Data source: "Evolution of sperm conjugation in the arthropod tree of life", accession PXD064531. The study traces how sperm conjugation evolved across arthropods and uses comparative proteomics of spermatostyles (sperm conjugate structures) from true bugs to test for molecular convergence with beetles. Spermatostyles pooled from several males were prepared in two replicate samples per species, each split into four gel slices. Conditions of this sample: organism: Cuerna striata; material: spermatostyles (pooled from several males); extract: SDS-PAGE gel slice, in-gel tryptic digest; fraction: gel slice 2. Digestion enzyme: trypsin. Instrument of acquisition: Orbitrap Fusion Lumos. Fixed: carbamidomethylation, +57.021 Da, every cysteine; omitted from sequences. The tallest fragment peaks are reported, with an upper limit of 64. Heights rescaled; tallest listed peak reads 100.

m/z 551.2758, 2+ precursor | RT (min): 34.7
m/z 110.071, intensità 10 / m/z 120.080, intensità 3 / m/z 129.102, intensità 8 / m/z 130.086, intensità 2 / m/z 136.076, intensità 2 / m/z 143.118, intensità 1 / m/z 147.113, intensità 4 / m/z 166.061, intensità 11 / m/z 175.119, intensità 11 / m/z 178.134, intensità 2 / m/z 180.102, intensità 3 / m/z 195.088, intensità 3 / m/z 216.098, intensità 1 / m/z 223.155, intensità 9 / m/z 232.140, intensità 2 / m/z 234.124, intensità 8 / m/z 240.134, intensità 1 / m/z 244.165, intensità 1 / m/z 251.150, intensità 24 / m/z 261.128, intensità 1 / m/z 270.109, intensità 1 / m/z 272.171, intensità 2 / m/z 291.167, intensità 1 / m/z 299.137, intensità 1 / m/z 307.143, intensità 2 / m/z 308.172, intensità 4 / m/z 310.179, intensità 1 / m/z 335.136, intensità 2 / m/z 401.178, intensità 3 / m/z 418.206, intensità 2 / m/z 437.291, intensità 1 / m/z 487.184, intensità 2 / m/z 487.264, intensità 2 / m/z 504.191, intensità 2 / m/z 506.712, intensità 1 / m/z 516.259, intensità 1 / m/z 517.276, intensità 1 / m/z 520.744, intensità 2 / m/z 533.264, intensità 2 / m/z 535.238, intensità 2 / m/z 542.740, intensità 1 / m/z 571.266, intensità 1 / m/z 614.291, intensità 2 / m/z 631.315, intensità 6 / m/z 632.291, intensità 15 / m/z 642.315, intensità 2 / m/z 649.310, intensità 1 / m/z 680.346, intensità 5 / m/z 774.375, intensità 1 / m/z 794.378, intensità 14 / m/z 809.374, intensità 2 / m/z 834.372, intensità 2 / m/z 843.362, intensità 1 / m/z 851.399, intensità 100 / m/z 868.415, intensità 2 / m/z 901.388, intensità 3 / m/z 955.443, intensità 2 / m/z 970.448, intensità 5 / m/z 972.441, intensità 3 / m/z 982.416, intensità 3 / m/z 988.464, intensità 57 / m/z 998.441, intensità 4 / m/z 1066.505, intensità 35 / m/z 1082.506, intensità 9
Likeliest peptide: LHGYNVNER (very strong, 99%)
PTMs: none
Elemental formula: C47H72N16O15
Mass error: +0.7 ppm
Explained intensity: 61%
Bonds covered: 7 of 8
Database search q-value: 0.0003
Measured neutral mass: 1100.537 Da
Residues whose order the peaks leave open: N7-E8
Assignments:
175.119: y1
418.206: y3
517.276: y4
631.315: y5
794.378: y6
851.399: y7
988.464: y8
251.150: b2
308.172: b3
401.178: y3-NH3
614.291: y5-NH3
834.372: y7-NH3
970.448: y8-H2O
223.155: a2
195.088: internal HG
335.136: internal GYN
110.071: imm H
136.076: imm Y